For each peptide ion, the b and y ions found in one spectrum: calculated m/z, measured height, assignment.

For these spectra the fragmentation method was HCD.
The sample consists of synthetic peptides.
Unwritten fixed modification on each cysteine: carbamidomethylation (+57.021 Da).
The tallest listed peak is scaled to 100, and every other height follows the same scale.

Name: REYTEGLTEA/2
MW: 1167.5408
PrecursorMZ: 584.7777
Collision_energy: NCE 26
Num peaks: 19
219.098 17 y2
286.151 1 b2
320.145 23 y3
340.156 1 b5^2
368.667 6 b6^2
425.209 7 b7^2
433.229 1 y4
449.214 5 b3
475.733 28 b8^2
490.251 1 y5
540.254 4 b9^2
550.262 7 b4
619.293 1 y6
679.305 24 b5
720.341 1 y7
736.326 44 b6
849.410 100 b7
950.458 71 b8
1079.500 7 b9

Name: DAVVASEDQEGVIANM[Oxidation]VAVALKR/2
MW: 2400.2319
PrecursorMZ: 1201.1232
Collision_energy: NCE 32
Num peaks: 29
175.119 31 y1
187.071 26 b2
286.140 100 b3
303.214 11 y2
385.208 50 b4
416.298 17 y3
456.245 25 b5
487.335 51 y4
543.277 7 b6
586.404 20 y5
657.441 32 y6
756.509 11 y7
787.347 7 b8
865.467 6 y16^2
903.544 8 y8
915.405 13 b9
973.504 12 y18^2
1009.023 5 y19^2
1017.587 22 y9
1044.448 16 b10
1058.557 15 y20^2
1088.625 41 y10
1101.469 11 b11
1300.777 6 y12
1357.798 49 y13
1486.841 14 y14
1614.900 11 y15
1729.927 11 y16
1946.001 7 y18

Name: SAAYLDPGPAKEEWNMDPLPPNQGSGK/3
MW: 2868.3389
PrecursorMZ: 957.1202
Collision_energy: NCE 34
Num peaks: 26
147.113 2 y1
159.076 12 b2
204.134 1 y2
230.114 25 b3
291.166 2 y3
344.175 2 y7^2
348.188 5 y4
392.701 17 y8^2
393.177 9 b4
476.246 2 y5
506.261 4 b5
590.289 5 y6
621.288 2 b6
687.342 17 y7
758.359 1 b14^2
775.362 1 b8
784.395 100 y8
815.381 1 b15^2
897.479 3 y9
994.532 19 y10
1109.559 4 y11
1125.036 5 y21^2
1140.536 3 b21^2
1200.589 2 b12
1240.599 1 y12
1329.632 2 b13

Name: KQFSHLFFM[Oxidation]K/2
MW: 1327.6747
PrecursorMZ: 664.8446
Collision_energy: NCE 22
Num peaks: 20
147.113 11 y1
257.161 8 b2
294.148 15 y2
404.229 6 b3
441.217 17 y3
491.261 5 b4
518.274 6 b8^2
588.285 20 y4
591.792 53 b9^2
600.797 100 y9^2
628.320 11 b5
701.369 11 y5
741.404 18 b6
838.428 6 y6
888.473 13 b7
925.460 10 y7
1035.541 12 b8
1072.528 32 y8
1182.576 7 b9
1200.587 17 y9

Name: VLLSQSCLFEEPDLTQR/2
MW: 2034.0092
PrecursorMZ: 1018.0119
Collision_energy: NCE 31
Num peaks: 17
175.119 27 y1
213.160 59 b2
303.178 7 y2
326.244 14 b3
404.225 18 y3
413.276 13 b4
517.309 38 y4
729.389 100 y6
858.432 57 y7
987.474 62 y8
1048.550 9 b9
1134.543 83 y9
1247.627 43 y10
1407.657 36 y11
1494.689 61 y12
1622.748 13 y13
1709.780 21 y14

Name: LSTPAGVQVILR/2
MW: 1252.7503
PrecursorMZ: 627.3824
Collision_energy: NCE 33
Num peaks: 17
175.119 10 y1
201.123 6 b2
288.203 5 y2
302.171 1 b3
401.287 8 y3
428.274 1 y8^2
470.261 1 b5
476.801 100 y9^2
500.355 10 y4
527.324 20 y10^2
628.414 30 y5
727.482 8 y6
784.504 62 y7
855.541 36 y8
952.594 80 y9
1053.641 7 y10
1140.674 6 y11

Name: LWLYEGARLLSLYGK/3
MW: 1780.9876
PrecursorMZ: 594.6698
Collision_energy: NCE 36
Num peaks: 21
147.113 33 y1
204.134 100 y2
300.171 87 b2
367.198 65 y3
413.255 4 b3
480.282 10 y4
539.324 17 y10^2
567.314 16 y5
603.846 16 y11^2
680.398 5 y6
685.377 57 y12^2
741.919 77 y13^2
793.482 5 y7
834.959 11 y14^2
949.583 6 y8
1020.620 2 y9
1077.641 17 y10
1102.604 2 b9
1206.684 21 y11
1302.720 5 b11
1369.747 15 y12

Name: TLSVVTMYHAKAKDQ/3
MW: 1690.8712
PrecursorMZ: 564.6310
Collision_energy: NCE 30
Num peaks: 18
147.076 65 y1
215.139 35 b2
302.171 7 b3
390.198 4 y3
399.217 3 y7^2
461.235 9 y4
589.330 4 y5
596.793 23 y10^2
646.327 39 y11^2
651.847 16 b12^2
660.367 13 y6
695.861 17 y12^2
715.895 17 b13^2
739.377 100 y13^2
773.408 10 b14^2
797.426 6 y7
960.490 7 y8
1192.578 4 y10

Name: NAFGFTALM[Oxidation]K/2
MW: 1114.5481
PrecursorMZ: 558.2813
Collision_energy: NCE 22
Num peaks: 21
147.113 4 y1
186.087 61 b2
294.148 5 y2
333.156 52 b3
363.696 1 y6^2
390.177 8 b4
392.207 1 y7^2
407.232 4 y3
465.741 37 y8^2
478.269 8 y4
501.260 9 y9^2
537.246 5 b5
579.317 22 y5
638.293 2 b6
709.330 1 b7
726.385 17 y6
783.407 100 y7
822.414 1 b8
930.475 95 y8
969.450 2 b9
1001.512 2 y9

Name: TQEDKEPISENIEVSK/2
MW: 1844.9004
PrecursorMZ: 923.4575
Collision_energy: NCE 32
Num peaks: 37
147.113 9 y1
230.114 50 b2
234.145 36 y2
333.213 20 y3
359.156 17 b3
462.256 20 y4
474.183 17 b4
558.301 2 y10^2
575.340 7 y5
579.270 5 b10^2
602.278 13 b5
636.291 14 b11^2
686.870 4 y12^2
689.383 10 y6
692.833 6 b12^2
731.321 59 b6
744.383 3 y13^2
757.354 3 b13^2
806.889 1 b14^2
808.904 5 y14^2
818.425 6 y7
828.373 3 b7
850.405 1 b15^2
905.457 23 y8
941.457 14 b8
1018.542 4 y9
1028.490 3 b9
1115.594 100 y10
1157.532 6 b10
1244.637 22 y11
1271.575 8 b11
1372.732 7 y12
1384.659 4 b12
1487.759 7 y13
1513.702 5 b13
1612.770 3 b14
1616.801 8 y14

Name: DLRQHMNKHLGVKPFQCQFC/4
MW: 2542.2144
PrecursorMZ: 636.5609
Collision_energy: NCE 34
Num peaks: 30
179.048 100 y1
229.118 2 b2
325.672 3 b5^2
326.117 16 y2
385.219 3 b3
391.192 1 b6^2
425.224 1 b10^3
444.231 1 b11^3
448.214 2 b7^2
454.175 1 y3
477.254 2 b12^3
512.261 6 b8^2
513.278 2 b4
519.953 1 b13^3
580.791 4 b9^2
601.326 3 b15^3
637.333 26 b10^2
644.012 4 b16^3
650.337 4 b5
665.844 2 b11^2
697.356 3 b17^3
715.378 9 b12^2
740.042 3 b18^3
772.375 1 y18^3
779.425 4 b13^2
781.377 2 b6
895.420 2 b7
901.486 2 b15^2
965.515 1 b16^2
1023.515 4 b8

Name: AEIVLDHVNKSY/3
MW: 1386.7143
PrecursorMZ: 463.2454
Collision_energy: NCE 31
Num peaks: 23
182.081 37 y1
199.108 1 y3^2
201.087 100 b2
269.113 39 y2
314.171 9 b3
374.193 24 y6^2
389.708 1 b7^2
397.208 9 y3
413.239 1 b4
431.706 21 y7^2
439.243 1 b8^2
488.248 44 y8^2
511.251 13 y4
537.783 46 y9^2
560.311 1 b10^2
594.325 29 y10^2
610.320 9 y5
658.846 3 y11^2
747.378 11 y6
778.409 1 b7
862.405 11 y7
975.489 16 y8
1074.558 4 y9

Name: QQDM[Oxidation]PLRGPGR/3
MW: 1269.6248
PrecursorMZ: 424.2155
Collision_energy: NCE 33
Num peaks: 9
175.119 12 y1
271.662 12 y5^2
328.204 4 y6^2
329.193 4 y3
376.730 100 y7^2
386.215 17 y4
450.248 16 y8^2
507.761 22 y9^2
571.790 3 y10^2

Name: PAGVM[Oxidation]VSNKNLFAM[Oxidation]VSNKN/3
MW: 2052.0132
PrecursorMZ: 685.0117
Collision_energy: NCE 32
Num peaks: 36
133.061 35 y1
169.097 69 b2
226.119 100 b3
261.156 30 y2
325.187 46 b4
375.199 25 y3
450.734 7 b9^2
462.231 46 y4
472.222 46 b5
507.755 30 b10^2
561.299 24 y5
564.298 23 b11^2
571.291 41 b6
577.287 6 y10^2
637.832 14 b12^2
641.335 11 y11^2
658.323 32 b7
673.350 30 b13^2
698.356 13 y12^2
708.334 31 y6
741.872 13 y13^2
746.868 19 b14^2
772.366 19 b8
779.372 45 y7
791.406 25 y14^2
796.402 15 b15^2
839.918 7 b16^2
864.924 12 y15^2
900.461 20 b9
926.440 46 y8
942.969 18 y17^2
978.487 9 y18^2
1014.504 7 b10
1039.524 13 y9
1127.588 10 b11
1153.567 11 y10